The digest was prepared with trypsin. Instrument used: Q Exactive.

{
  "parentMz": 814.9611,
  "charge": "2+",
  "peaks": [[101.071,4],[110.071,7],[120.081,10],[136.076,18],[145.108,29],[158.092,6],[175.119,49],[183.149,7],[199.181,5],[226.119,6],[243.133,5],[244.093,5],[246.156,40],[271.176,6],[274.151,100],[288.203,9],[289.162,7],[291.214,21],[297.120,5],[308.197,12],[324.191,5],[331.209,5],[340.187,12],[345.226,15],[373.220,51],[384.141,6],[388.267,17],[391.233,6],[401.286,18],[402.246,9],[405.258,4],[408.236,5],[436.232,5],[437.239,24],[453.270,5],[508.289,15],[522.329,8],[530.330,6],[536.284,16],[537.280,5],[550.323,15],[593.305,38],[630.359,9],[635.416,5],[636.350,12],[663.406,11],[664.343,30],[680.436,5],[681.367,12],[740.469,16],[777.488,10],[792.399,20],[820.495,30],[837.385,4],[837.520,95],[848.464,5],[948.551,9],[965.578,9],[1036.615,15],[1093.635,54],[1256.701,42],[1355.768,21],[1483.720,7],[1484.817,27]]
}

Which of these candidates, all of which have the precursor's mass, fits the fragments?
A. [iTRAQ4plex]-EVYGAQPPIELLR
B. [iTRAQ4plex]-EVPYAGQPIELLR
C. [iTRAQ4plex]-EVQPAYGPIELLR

Choice A ([iTRAQ4plex]-EVYGAQPPIELLR).

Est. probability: 0.99
Fragment ions: Imm-Q = 101.071; Imm-Y = 136.076; whole tag = 145.108; y1-17 = 158.092; y1 = 175.119; internal QP = 226.119; internal IE = 243.133; a1 = 246.156; y2-17 = 271.176; b1 = 274.151; y2 = 288.203; internal PPI = 308.197; internal PIE = 340.187; a2 = 345.226; b2 = 373.220; y3 = 401.286; internal PPIE = 437.239; internal PIEL = 453.270; a3 = 508.289; y4 = 530.330; b3 = 536.284; internal PPIEL = 550.323; b4 = 593.305; a5 = 636.350; internal PPIELL = 663.406; b5 = 664.343; y6 = 740.469; b6 = 792.399; y7-17 = 820.495; y7 = 837.520; y8-17 = 948.551; y8 = 965.578; y9 = 1036.615; y10 = 1093.635; y11 = 1256.701; y12 = 1355.768